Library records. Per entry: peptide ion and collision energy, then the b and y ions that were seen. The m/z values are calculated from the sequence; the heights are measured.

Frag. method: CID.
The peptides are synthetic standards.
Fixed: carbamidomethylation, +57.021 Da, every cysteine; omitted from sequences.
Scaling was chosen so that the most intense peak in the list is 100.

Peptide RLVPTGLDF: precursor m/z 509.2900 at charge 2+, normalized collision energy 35
166.086 24 [y1]; 281.113 67 [y2];
369.261 32 [b3]; 394.197 3 [y3];
426.751 69 [b8 2+]; 451.219 7 [y4];
466.314 3 [b4]; 552.266 2 [y5];
567.361 15 [b5]; 624.383 9 [b6];
649.319 16 [y6]; 737.467 100 [b7];
852.494 71 [b8]

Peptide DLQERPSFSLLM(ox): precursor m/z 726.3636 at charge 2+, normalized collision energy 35
229.118 1 [b2]; 279.137 36 [y2];
357.177 2 [b3]; 392.221 11 [y3];
479.253 25 [y4]; 486.219 5 [b4];
487.241 2 [b8 2+]; 530.757 4 [b9 2+];
587.299 39 [b10 2+]; 612.308 18 [y10 2+];
626.322 14 [y5]; 642.321 88 [b5];
643.841 73 [b11 2+]; 668.850 5 [y11 2+];
713.354 3 [y6]; 739.373 2 [b6];
810.407 76 [y7]; 826.405 13 [b7];
966.508 16 [y8]; 973.474 54 [b8];
1060.506 27 [b9]; 1095.550 14 [y9];
1173.590 80 [b10]; 1223.609 3 [y10];
1286.674 100 [b11]

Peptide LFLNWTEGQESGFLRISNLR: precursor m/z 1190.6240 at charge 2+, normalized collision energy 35
374.244 1 [b3]; 402.246 4 [y3];
488.287 2 [b4]; 489.278 10 [y4];
581.838 10 [y10 2+]; 602.362 16 [y5];
646.359 5 [y11 2+]; 674.366 4 [b5];
710.389 2 [y12 2+]; 738.900 100 [y13 2+];
758.463 6 [y6]; 775.414 2 [b6];
803.421 6 [y14 2+]; 853.945 3 [y15 2+];
871.547 3 [y7]; 889.947 1 [b15 2+];
904.456 5 [b7]; 946.984 18 [y16 2+];
961.478 2 [b8]; 990.005 3 [b17 2+];
1004.006 12 [y17 2+]; 1018.616 3 [y8];
1060.548 15 [y18 2+]; 1075.637 7 [y9];
1089.536 4 [b9]; 1103.568 7 [b19 2+];
1134.082 7 [y19 2+]; 1162.669 45 [y10];
1218.579 4 [b10]; 1291.712 3 [y11];
1305.611 1 [b11]; 1362.632 1 [b12];
1419.770 2 [y12]; 1476.792 23 [y13];
1509.701 1 [b13]; 1605.834 3 [y14];
1706.882 2 [y15]; 1778.886 9 [b15];
1891.970 3 [b16]; 1892.961 4 [y16];
1979.002 3 [b17]

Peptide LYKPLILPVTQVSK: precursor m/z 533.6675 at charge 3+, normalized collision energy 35
234.145 1 [y2]; 277.155 2 [b2];
364.739 3 [b6 2+]; 379.724 100 [y7 2+];
405.250 1 [b3]; 421.281 66 [b7 2+];
436.266 25 [y8 2+]; 461.272 3 [y4];
469.807 8 [b8 2+]; 519.341 4 [b9 2+];
562.320 8 [y5]; 569.865 3 [b10 2+];
597.876 2 [y11 2+]; 615.386 1 [b5];
633.895 1 [b11 2+]; 661.388 9 [y6];
683.429 3 [b12 2+]; 726.945 2 [b13 2+];
728.471 38 [b6]; 743.456 2 [y13 2+];
758.441 89 [y7]; 841.555 49 [b7];
871.525 2 [y8]

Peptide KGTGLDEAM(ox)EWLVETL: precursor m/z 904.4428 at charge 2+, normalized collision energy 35
344.193 8 [b4]; 362.192 7 [y3];
457.277 2 [b5]; 461.261 4 [y4];
572.304 5 [b6]; 574.345 6 [y5];
617.774 6 [b11 2+]; 674.316 12 [b12 2+];
701.346 7 [b7]; 723.850 21 [b13 2+];
760.424 6 [y6]; 772.384 8 [b8];
788.372 69 [b14 2+]; 838.895 100 [b15 2+];
889.467 2 [y7]; 919.419 6 [b9];
1036.502 2 [y8]; 1048.462 12 [b10];
1107.539 2 [y9]; 1234.541 22 [b11];
1236.582 5 [y10]; 1347.625 36 [b12];
1446.693 49 [b13]; 1575.736 7 [b14]